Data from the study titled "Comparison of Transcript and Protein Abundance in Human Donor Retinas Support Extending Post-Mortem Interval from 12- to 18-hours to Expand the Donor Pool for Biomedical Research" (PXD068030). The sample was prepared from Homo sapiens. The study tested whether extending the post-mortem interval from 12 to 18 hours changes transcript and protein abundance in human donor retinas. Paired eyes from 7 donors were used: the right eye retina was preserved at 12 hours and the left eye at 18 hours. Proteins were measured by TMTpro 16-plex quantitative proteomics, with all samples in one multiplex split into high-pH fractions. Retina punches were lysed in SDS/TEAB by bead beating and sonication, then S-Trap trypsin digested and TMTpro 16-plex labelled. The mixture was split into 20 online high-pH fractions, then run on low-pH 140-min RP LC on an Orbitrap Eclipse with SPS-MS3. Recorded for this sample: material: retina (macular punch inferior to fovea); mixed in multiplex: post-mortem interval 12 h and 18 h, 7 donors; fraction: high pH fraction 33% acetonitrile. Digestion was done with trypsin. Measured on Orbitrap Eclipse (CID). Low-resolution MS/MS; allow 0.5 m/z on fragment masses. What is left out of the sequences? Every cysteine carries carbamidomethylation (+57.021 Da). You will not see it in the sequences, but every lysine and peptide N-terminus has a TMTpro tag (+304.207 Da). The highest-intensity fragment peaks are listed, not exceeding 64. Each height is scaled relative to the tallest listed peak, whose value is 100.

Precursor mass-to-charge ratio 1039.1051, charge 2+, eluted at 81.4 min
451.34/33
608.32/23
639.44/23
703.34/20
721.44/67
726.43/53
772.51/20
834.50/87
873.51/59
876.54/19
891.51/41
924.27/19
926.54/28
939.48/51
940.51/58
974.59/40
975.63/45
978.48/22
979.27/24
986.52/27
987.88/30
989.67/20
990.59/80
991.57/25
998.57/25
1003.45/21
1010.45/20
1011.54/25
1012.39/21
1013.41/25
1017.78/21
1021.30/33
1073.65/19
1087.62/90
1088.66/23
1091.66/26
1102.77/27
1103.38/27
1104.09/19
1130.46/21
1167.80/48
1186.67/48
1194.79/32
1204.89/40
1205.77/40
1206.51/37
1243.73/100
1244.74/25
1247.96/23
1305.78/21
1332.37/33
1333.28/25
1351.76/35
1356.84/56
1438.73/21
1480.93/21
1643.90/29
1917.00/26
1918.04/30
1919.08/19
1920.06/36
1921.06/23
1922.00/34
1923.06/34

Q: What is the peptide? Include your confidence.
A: ESSIIGVTLFSSTK 0.99

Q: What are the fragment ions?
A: 451.34: y1, 608.32: b3, 639.44: y3, 703.34: b4-18, 721.44: b4, 726.43: y4, 834.50: b5, 873.51: y5, 891.51: b6, 986.52: y6, 990.59: b7, 991.57: b7 13C, 1073.65: b8-18, 1087.62: y7, 1088.66: y7 13C, 1091.66: b8, 1186.67: y8, 1243.73: y9, 1244.74: y9 13C, 1351.76: b10, 1356.84: y10, 1438.73: b11, 1643.90: y13